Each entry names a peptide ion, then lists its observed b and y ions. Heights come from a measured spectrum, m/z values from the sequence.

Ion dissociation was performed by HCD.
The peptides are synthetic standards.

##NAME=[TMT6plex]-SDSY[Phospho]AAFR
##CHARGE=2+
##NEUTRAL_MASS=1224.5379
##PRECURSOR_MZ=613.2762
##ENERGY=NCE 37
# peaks
[175.119, 1000] = y1
[317.202, 100] = b1
[322.187, 220] = y2
[393.224, 90] = y3
[432.229, 460] = b2
[464.262, 60] = y4
[519.261, 100] = b3
[707.291, 20] = y5
[762.291, 170] = b4
[794.323, 350] = y6
[833.328, 400] = b5
[904.365, 470] = b6
[909.350, 90] = y7
[1051.433, 180] = b7
END

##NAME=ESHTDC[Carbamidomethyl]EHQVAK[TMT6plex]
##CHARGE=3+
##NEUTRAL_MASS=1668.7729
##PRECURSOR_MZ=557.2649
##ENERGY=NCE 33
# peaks
[354.141, 140] = b3
[376.276, 370] = y1
[406.253, 130] = y5^2+
[447.313, 1000] = y2
[455.188, 100] = b4
[498.677, 190] = b8^2+
[546.381, 810] = y3
[550.790, 100] = y7^2+
[562.707, 260] = b9^2+
[608.303, 310] = y8^2+
[658.827, 730] = y9^2+
[674.440, 340] = y4
[727.356, 140] = y10^2+
[859.289, 70] = b7
END

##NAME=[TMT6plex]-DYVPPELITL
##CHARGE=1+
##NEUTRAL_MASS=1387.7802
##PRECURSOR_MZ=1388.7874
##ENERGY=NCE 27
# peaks
[345.197, 40] = b1
[508.260, 130] = b2
[607.329, 770] = b3
[685.413, 10] = y6
[704.382, 80] = b4
[782.466, 1000] = y7
[881.534, 30] = y8
[930.477, 90] = b6
[1043.561, 120] = b7
[1044.598, 10] = y9
[1156.645, 160] = b8
[1257.693, 60] = b9
END

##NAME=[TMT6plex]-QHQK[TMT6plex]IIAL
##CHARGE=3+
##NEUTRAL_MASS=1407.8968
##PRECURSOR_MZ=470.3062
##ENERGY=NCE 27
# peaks
[132.102, 83] = y1
[203.139, 208] = y2
[248.147, 125] = b2^2+
[312.177, 417] = b3^2+
[316.223, 83] = y3
[358.229, 83] = b1
[490.806, 833] = b4^2+
[495.288, 292] = b2
[547.348, 1000] = b5^2+
[603.890, 458] = b6^2+
[639.408, 292] = b7^2+
[786.565, 125] = y5
END

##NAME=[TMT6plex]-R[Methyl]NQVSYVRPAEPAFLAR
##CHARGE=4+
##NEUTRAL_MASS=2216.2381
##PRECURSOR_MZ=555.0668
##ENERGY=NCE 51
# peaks
[175.119, 1000] = y1
[200.647, 80] = b1^2+
[246.156, 180] = y2
[257.669, 90] = b2^2+
[321.698, 190] = b3^2+
[337.703, 20] = y6^2+
[359.240, 120] = y3
[371.232, 120] = b4^2+
[400.287, 30] = b1
[414.748, 620] = b5^2+
[472.275, 60] = b10^3+
[486.269, 10] = y9^2+
[496.280, 380] = b6^2+
[514.330, 50] = b2
[515.290, 100] = b11^3+
[545.814, 110] = b7^2+
[547.641, 50] = b12^3+
[571.320, 20] = b13^3+
[577.346, 190] = y5
[623.865, 40] = b8^2+
[642.388, 50] = b3
[674.398, 420] = y6
[695.385, 30] = y12^2+
[738.902, 30] = y13^2+
[772.431, 60] = b11^2+
[828.489, 110] = b5
[856.476, 30] = b13^2+
[874.478, 50] = y8
[971.531, 190] = y9
[991.552, 60] = b6
END

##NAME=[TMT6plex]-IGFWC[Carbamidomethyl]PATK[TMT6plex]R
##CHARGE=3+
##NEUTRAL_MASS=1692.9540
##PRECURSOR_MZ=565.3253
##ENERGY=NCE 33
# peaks
[175.119, 380] = y1
[266.692, 50] = y2^2+
[317.216, 40] = y3^2+
[343.254, 350] = b1
[400.276, 100] = b2
[401.261, 290] = y5^2+
[481.276, 90] = y6^2+
[547.344, 460] = b3
[574.316, 170] = y7^2+
[633.424, 30] = y3
[647.850, 70] = y8^2+
[676.361, 1000] = y9^2+
[704.462, 30] = y4
[733.423, 590] = b4
[760.428, 360] = b9^2+
[801.514, 230] = y5
[893.454, 160] = b5
[961.545, 50] = y6
[1147.624, 40] = y7
END

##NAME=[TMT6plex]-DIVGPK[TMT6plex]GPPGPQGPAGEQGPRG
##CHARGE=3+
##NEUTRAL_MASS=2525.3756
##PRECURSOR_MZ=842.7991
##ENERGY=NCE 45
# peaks
[232.140, 10] = y2
[329.193, 50] = y3
[345.197, 1000] = b1
[386.215, 70] = y4
[458.281, 330] = b2
[463.228, 10] = y10^2+
[514.273, 140] = y5
[534.845, 70] = b6^2+
[557.350, 170] = b3
[563.355, 110] = b7^2+
[611.882, 20] = b8^2+
[614.371, 150] = b4
[643.316, 10] = y6
[688.919, 20] = b10^2+
[700.337, 30] = y7
[701.347, 20] = y15^2+
[771.374, 10] = y8
[801.474, 10] = b12^2+
[868.427, 60] = y9
[925.449, 80] = y10
[1053.507, 10] = y11
[1150.560, 30] = y12
[1207.581, 40] = y13
[1304.634, 50] = y14
[1401.687, 30] = y15
[1458.708, 40] = y16
END

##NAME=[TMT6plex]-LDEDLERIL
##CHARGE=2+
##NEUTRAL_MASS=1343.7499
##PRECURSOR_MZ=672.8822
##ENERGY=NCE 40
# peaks
[245.186, 60] = y2
[343.254, 250] = b1
[401.287, 200] = y3
[458.281, 390] = b2
[530.330, 140] = y4
[550.793, 260] = b7^2+
[587.324, 130] = b3
[607.335, 30] = b8^2+
[643.414, 540] = y5
[702.351, 1000] = b4
[758.441, 90] = y6
[815.435, 310] = b5
[887.483, 320] = y7
[944.477, 250] = b6
[1002.510, 140] = y8
END

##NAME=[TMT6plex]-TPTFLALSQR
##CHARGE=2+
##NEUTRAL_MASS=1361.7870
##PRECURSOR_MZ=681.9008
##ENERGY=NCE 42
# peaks
[175.119, 890] = y1
[303.178, 150] = y2
[331.218, 980] = b1
[390.210, 190] = y3
[503.294, 180] = y4
[529.318, 260] = b3
[574.331, 260] = y5
[676.387, 820] = b4
[687.415, 210] = y6
[789.471, 500] = b5
[834.483, 230] = y7
[860.508, 520] = b6
[935.531, 220] = y8
[973.592, 70] = b7
[1032.584, 1000] = y9
END

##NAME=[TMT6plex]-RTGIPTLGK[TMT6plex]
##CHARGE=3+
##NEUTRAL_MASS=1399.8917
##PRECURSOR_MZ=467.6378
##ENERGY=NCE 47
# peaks
[193.639, 90] = b1^2+
[244.163, 80] = b2^2+
[272.674, 360] = b3^2+
[329.216, 60] = b4^2+
[376.276, 280] = y1
[377.742, 120] = b5^2+
[386.271, 140] = b1
[428.266, 50] = b6^2+
[433.297, 1000] = y2
[487.319, 50] = b2
[544.340, 300] = b3
[546.381, 400] = y3
[647.429, 220] = y4
[657.424, 160] = b4
[744.482, 90] = y5
[855.525, 30] = b6
END

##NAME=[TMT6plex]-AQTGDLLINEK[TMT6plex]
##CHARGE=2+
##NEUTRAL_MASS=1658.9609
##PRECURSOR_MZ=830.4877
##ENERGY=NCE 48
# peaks
[301.207, 560] = b1
[376.276, 220] = y1
[429.266, 340] = b2
[505.318, 90] = y2
[530.314, 80] = b3
[587.335, 70] = b4
[619.361, 110] = y3
[702.362, 1000] = b5
[732.445, 60] = y4
[815.446, 230] = b6
[845.529, 20] = y5
[928.530, 80] = b7
[958.613, 20] = y6
END